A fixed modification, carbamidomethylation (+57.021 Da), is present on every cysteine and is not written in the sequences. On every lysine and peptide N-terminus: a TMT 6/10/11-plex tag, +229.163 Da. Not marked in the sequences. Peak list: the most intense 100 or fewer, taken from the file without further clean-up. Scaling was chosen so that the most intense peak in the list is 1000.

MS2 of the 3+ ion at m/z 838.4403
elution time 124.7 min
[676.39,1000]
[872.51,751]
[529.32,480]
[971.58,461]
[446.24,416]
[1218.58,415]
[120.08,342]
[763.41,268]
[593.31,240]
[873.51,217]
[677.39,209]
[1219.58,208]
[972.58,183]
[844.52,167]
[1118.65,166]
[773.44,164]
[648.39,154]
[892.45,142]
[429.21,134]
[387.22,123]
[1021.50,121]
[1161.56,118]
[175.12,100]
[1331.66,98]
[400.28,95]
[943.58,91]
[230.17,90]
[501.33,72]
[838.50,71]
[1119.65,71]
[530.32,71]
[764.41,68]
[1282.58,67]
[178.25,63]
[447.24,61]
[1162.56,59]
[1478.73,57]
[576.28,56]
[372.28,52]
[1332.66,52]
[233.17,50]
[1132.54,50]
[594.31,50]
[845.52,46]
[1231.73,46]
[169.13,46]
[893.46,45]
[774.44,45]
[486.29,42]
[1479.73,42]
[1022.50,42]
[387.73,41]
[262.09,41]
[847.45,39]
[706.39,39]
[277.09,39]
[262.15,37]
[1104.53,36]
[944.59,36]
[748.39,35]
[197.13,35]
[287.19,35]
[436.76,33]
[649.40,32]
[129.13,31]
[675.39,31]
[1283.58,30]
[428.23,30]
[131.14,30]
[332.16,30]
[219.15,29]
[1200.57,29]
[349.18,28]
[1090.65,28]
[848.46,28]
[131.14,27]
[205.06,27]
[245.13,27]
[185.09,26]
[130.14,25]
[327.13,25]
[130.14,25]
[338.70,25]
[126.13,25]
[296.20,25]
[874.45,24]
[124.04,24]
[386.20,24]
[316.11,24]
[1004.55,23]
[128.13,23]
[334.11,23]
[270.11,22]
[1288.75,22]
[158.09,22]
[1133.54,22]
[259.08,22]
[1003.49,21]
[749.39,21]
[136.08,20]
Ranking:
* GLEFPVVFLGGM[+15.9949]EEGIFPSSR, 99%
Theoretical neutral mass: 2512.2875 Da; Intensity explained: 91%; Cleavages seen: 19 of 20; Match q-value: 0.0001; From protein: ATP-dependent DNA helicase (Dhaf_1514, B8FP41); Order not shown by the fragments: G11-M12
Peak assignments:
mz,ion
120.08,Imm-F
126.13,reporter ion
128.13,reporter ion
129.13,reporter ion
130.14,reporter ion
130.14,reporter ion
131.14,reporter ion
131.14,reporter ion
158.09,y1-NH3
169.13,int. PV-CO
175.12,y1
185.09,int. PS
197.13,int. PV
205.06,int. GM[+15.9949]
230.17,intact tag
245.13,y2-NH3
259.08,int. M[+15.9949]E-H2O
262.09,int. GGM[+15.9949]
262.15,y2
277.09,int. M[+15.9949]E
287.19,b1
296.20,int. PVV
316.11,int. EEG
332.16,y3-NH3
334.11,int. GM[+15.9949]E
349.18,y3
372.28,a2
400.28,b2
428.23,y4-H2O
429.21,y4-NH3
446.24,y4
447.24,y4 isotope
501.33,a3
529.32,b3
530.32,b3 isotope
576.28,y5-NH3
593.31,y5
594.31,y5 isotope
648.39,a4
649.40,a4 isotope
676.39,b4
677.39,b4 isotope
706.39,y6
763.41,y7
764.41,y7 isotope
773.44,b5
774.44,b5 isotope
844.52,a6
845.52,a6 isotope
872.51,b6
873.51,b6 isotope
874.45,y8-H2O
892.45,y8
893.46,y8 isotope
943.58,a7
944.59,a7 isotope
971.58,b7
972.58,b7 isotope
1003.49,y9-H2O
1021.50,y9
1022.50,y9 isotope
1090.65,a8
1104.53,y10-CH4SO
1118.65,b8
1119.65,b8 isotope
1161.56,y11-CH4SO
1162.56,y11-CH4SO isotope
1218.58,y12-CH4SO
1219.58,y12-CH4SO isotope
1231.73,b9
1282.58,y12
1283.58,y12 isotope
1288.75,b10
1331.66,y13-CH4SO
1332.66,y13-CH4SO isotope
1478.73,y14-CH4SO
1479.73,y14-CH4SO isotope

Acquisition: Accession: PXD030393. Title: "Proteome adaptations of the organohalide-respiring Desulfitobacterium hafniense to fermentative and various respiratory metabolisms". Biological source: Desulfitobacterium hafniense DCB-2. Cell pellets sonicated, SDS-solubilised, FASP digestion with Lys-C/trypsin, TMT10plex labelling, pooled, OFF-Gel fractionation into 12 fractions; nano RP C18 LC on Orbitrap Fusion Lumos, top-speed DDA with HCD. The sample: strain: DCB-2; material: cells; extract: OFF-Gel peptide fraction; fraction: 01. Digestion protease: trypsin. Which instrument and fragmentation? Orbitrap Fusion Lumos and HCD.